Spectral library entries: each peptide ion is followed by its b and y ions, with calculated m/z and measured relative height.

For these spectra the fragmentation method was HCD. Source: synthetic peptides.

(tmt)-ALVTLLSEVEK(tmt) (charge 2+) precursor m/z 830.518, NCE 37
301.207		77 "b(1)"
376.276		59 "y(1)"
414.291		100 "b(2)"
505.318		38 "y(2)"
513.360		79 "b(3)"
604.387		37 "y(3)"
614.407		68 "b(4)"
727.492		54 "b(5)"
733.429		19 "y(4)"
820.461		62 "y(5)"
840.576		39 "b(6)"
927.608		15 "b(7)"
933.545		44 "y(6)"
1046.630		25 "y(7)"
1056.650		16 "b(8)"
1147.677		46 "y(8)"
1155.719		12 "b(9)"
1246.746		22 "y(9)"
1284.761		8 "b(10)"
1359.830		13 "y(10)"

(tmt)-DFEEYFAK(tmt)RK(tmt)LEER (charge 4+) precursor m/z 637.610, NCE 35
175.119		100 "y(1)"
304.162		79 "y(2)"
345.197		36 "b(1)"
433.204		1 "y(3)"
452.277		4 "y(5)(2+)"
492.266		7 "b(2)"
496.652		3 "y(8)(3+)"
530.327		3 "y(6)(2+)"
545.675		3 "y(9)(3+)"
546.288		3 "y(4)"
548.964		3 "b(9)(3+)"
600.029		42 "y(10)(3+)"
621.308		19 "b(3)"
643.044		15 "y(11)(3+)"
668.050		1 "b(10)(3+)"
705.745		3 "b(11)(3+)"
735.081		15 "y(13)(3+)"
748.759		30 "b(12)(3+)"
750.351		18 "b(4)"
791.773		49 "b(13)(3+)"
913.414		3 "b(5)"

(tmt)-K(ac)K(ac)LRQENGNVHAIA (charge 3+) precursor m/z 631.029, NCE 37
203.139		2 "y(2)"
285.694		1 "b(2)(2+)"
400.276		1 "b(1)"
411.235		2 "y(4)"
420.287		1 "b(4)(2+)"
484.316		1 "b(5)(2+)"
548.837		3 "b(6)(2+)"
570.381		1 "b(2)"
605.859		3 "b(7)(2+)"
634.370		8 "b(8)(2+)"
691.391		100 "b(9)(2+)"
740.925		76 "b(10)(2+)"
809.455		3 "b(11)(2+)"

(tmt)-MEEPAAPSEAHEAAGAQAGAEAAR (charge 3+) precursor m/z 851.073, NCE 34
175.119		9 "y(1)"
317.193		11 "y(3)"
490.253		11 "b(2)"
574.294		8 "y(6)"
619.296		38 "b(3)"
645.331		15 "y(7)"
655.316		20 "y(14)(2+)"
690.327		33 "b(11)(2+)"
690.834		16 "y(15)(2+)"
754.848		69 "b(12)(2+)"
755.356		39 "y(16)(2+)"
773.390		16 "y(8)"
787.386		29 "b(5)"
790.367		38 "b(13)(2+)"
825.885		29 "b(14)(2+)"
844.427		14 "y(9)"
847.398		20 "y(18)(2+)"
854.396		13 "b(15)(2+)"
858.423		100 "b(6)"
882.917		5 "y(19)(2+)"
889.914		9 "b(16)(2+)"
901.449		60 "y(10)"
966.962		13 "y(21)(2+)"
972.486		49 "y(11)"
1043.523		83 "y(12)"
1171.550		22 "b(9)"
1172.565		61 "y(13)"
1242.587		47 "b(10)"
1309.624		18 "y(14)"

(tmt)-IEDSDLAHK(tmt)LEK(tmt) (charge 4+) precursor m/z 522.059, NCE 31
343.254		5 "b(1)"
371.578		80 "y(5)(3+)"
376.276		17 "y(1)"
395.257		26 "y(6)(3+)"
432.952		46 "y(7)(3+)"
471.294		3 "y(8)(3+)"
472.297		6 "b(2)"
488.334		85 "y(4)(2+)"
489.945		48 "b(9)(3+)"
500.305		23 "y(9)(3+)"
505.318		22 "y(2)"
527.640		11 "b(10)(3+)"
538.647		2 "y(10)(3+)"
555.785		15 "b(8)(2+)"
556.863		100 "y(5)(2+)"
570.654		8 "b(11)(3+)"
581.661		3 "y(11)(3+)"
587.324		21 "b(3)"
592.382		48 "y(6)(2+)"
618.402		40 "y(3)"
648.924		7 "y(7)(2+)"
674.356		5 "b(4)"
706.437		3 "y(8)(2+)"
749.953		1 "y(9)(2+)"
789.383		80 "b(5)"
871.988		3 "y(11)(2+)"
902.467		22 "b(6)"
973.504		32 "b(7)"

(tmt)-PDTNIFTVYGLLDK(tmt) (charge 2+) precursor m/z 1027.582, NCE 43
327.223		2 "b(1)"
376.276		100 "y(1)"
442.250		76 "b(2)"
491.303		19 "y(2)"
543.298		16 "b(3)"
604.387		13 "y(3)"
657.341		60 "b(4)"
717.471		4 "y(4)"
770.425		25 "b(5)"
774.492		10 "y(5)"
917.493		14 "b(6)"
937.556		8 "y(6)"
1018.541		9 "b(7)"
1036.624		2 "y(7)"
1117.609		4 "b(8)"
1137.672		2 "y(8)"
1280.672		2 "b(9)"
1284.740		2 "y(9)"
1337.694		2 "b(10)"

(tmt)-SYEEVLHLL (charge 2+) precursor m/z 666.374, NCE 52
245.186		1 "y(2)"
317.202		39 "b(1)"
382.245		1 "y(3)"
480.266		30 "b(2)"
609.308		80 "b(3)"
738.351		100 "b(4)"
837.419		12 "b(5)"

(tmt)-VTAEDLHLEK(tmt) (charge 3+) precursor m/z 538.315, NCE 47
329.239		51 "b(1)"
376.276		55 "y(1)"
378.234		9 "y(4)(2+)"
430.286		30 "b(2)"
501.323		25 "b(3)"
505.318		62 "y(2)"
618.402		46 "y(3)"
630.366		21 "b(4)"
745.393		100 "b(5)"
755.461		4 "y(4)"
858.477		10 "b(6)"